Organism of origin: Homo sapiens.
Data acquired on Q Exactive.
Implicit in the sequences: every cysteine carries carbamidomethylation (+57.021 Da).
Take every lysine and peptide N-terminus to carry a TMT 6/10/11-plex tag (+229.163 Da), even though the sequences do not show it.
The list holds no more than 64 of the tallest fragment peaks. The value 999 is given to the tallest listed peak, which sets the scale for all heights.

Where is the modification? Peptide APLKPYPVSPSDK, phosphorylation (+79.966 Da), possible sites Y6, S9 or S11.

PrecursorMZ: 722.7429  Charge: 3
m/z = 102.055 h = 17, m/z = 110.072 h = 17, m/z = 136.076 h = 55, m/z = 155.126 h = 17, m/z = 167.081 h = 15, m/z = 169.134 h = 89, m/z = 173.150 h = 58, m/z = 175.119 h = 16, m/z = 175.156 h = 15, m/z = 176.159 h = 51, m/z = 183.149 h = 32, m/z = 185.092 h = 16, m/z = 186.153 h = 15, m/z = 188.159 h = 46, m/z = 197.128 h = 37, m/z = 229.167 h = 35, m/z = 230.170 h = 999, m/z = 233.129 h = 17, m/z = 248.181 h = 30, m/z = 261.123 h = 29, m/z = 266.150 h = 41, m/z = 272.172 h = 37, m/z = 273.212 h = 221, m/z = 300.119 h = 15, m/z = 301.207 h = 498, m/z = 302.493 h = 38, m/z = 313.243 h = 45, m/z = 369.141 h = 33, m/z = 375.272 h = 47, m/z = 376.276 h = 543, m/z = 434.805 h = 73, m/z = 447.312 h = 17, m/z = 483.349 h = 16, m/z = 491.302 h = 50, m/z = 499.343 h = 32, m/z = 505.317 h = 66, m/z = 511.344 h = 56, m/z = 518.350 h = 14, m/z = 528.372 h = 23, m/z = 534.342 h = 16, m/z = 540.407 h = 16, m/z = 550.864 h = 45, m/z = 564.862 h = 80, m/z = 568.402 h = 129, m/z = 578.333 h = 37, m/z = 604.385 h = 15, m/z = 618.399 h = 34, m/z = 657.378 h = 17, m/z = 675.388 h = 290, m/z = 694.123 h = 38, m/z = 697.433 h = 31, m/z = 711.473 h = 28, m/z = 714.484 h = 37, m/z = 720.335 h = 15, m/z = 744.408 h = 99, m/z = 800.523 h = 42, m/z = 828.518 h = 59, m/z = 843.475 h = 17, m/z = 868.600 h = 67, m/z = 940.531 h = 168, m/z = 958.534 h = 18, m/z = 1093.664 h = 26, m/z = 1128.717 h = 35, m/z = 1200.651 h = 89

The modification is located at S9, i.e. APLKPYPVS[+79.9663]PSDK. The site that agrees with y3 at 578.333 and y4 at 675.388 is S9 and not S11. Placement on S9 fits b6++ at 564.862 and b6 at 1128.717; placement on Y6 does not.

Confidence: very high
Peak labels: 376.276 = y1 +K, 491.302 = y2 +D, 578.333 = y3 +S, 675.388 = y4 +P, 301.207 = b1 +A, 511.344 = b3 +PL, 868.600 = b4 +K, 434.805 = b4++, 1128.717 = b6 +PY, 564.862 = b6++, 657.378 = y4-H2O, 744.408 = y5-H3PO4, 843.475 = y6-H3PO4, 940.531 = y7-H3PO4, 1200.651 = y9-H3PO4, 604.385 = b7-H2O++, 697.433 = b9-H3PO4++, 273.212 = a1, 167.081 = PS-H2O internal, 169.134 = PV-CO internal, 185.092 = PS internal, 197.128 = PV internal, 233.129 = PY-CO internal, 261.123 = PY internal, 300.119 = PSD internal, 568.402 = PLK internal, 828.518 = PLKPY internal, 136.076 = immonium Y, 230.170 = intact tag